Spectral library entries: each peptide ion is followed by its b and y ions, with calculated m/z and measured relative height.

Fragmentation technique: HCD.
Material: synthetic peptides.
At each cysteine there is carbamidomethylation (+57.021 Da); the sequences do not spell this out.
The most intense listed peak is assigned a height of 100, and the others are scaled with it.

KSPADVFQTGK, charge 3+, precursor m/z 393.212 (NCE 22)
147.113 13 y1
204.134 7 y2
216.134 3 b2
250.129 4 b5(2+)
290.658 27 y5(2+)
305.182 28 y3
313.187 4 b3
340.192 5 y6(2+)
433.241 39 y4
499.251 93 b5
525.267 3 y10(2+)
580.309 100 y5
598.320 49 b6
679.377 10 y6
745.388 5 b7
794.404 3 y7

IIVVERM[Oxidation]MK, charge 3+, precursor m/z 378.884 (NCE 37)
147.113 100 y1
227.175 46 b2
278.153 38 y2
291.149 8 y4(2+)
326.244 2 b3
355.670 9 y5(2+)
405.204 64 y6(2+)
425.189 16 y3
454.738 44 y7(2+)
511.280 7 y8(2+)
581.290 34 y4
710.332 87 y5
809.401 97 y6
908.469 19 y7

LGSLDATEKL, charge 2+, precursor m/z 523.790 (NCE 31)
132.102 33 y1
171.113 49 b2
258.145 33 b3
260.197 67 y2
389.239 19 y3
490.287 19 y4
561.324 32 y5
676.351 77 y6
787.383 37 b8
789.435 21 y7
876.467 44 y8
915.478 19 b9
933.489 100 y9

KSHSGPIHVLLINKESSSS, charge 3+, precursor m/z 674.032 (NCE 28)
106.050 6 y1
193.082 12 y2
216.134 5 b2
353.193 3 b3
422.725 100 b8(2+)
440.225 3 b4
472.259 75 b9(2+)
496.189 3 y5
497.247 3 b5
528.801 63 b10(2+)
585.343 50 b11(2+)
624.284 7 y6
641.885 16 b12(2+)
657.357 7 y12(2+)
698.907 8 b13(2+)
707.383 18 b7
738.326 25 y7
762.954 4 b14(2+)
827.475 7 b15(2+)
834.452 10 y16(2+)
844.442 14 b8
851.411 25 y8
870.991 6 b16(2+)
902.981 8 y17(2+)
914.507 5 b17(2+)
943.511 4 b9
946.497 12 y18(2+)
964.495 28 y9
1077.579 33 y10
1176.647 8 y11

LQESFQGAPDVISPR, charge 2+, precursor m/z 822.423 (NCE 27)
175.119 2 y1
242.150 45 b2
272.172 14 y2
359.204 39 y3
371.193 22 b3
392.222 1 y7(2+)
458.225 11 b4
472.288 11 y4
520.280 1 y10(2+)
571.356 15 y5
593.814 1 y11(2+)
605.293 8 b5
637.330 1 y12(2+)
686.383 2 y6
701.852 4 y13(2+)
733.352 12 b6
765.881 4 y14(2+)
783.436 100 y7
790.373 4 b7
854.473 18 y8
861.410 14 b8
911.495 81 y9
1039.553 36 y10
1073.490 1 b10
1172.558 2 b11
1186.621 19 y11
1273.654 23 y12
1285.642 4 b12
1372.674 1 b13
1402.696 26 y13

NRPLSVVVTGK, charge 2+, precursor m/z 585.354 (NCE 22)
147.113 34 y1
204.134 55 y2
271.151 44 b2
305.182 98 y3
383.732 15 b7(2+)
404.250 32 y4
433.266 13 b8(2+)
483.790 21 b9(2+)
602.387 6 y6
667.389 21 b6
689.419 5 y7
766.457 45 b7
865.525 100 b8
899.556 39 y9
966.573 53 b9
1023.595 26 b10

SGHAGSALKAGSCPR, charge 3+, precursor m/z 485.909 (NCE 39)
175.119 19 y1
272.172 8 y2
282.120 19 b3
353.157 9 b4
388.198 6 y7(2+)
410.178 7 b5
432.202 4 y3
497.210 7 b6
519.234 8 y4
568.247 16 b7
576.256 53 y5
587.803 6 y12(2+)
647.293 100 y6
681.331 5 b8
775.388 22 y7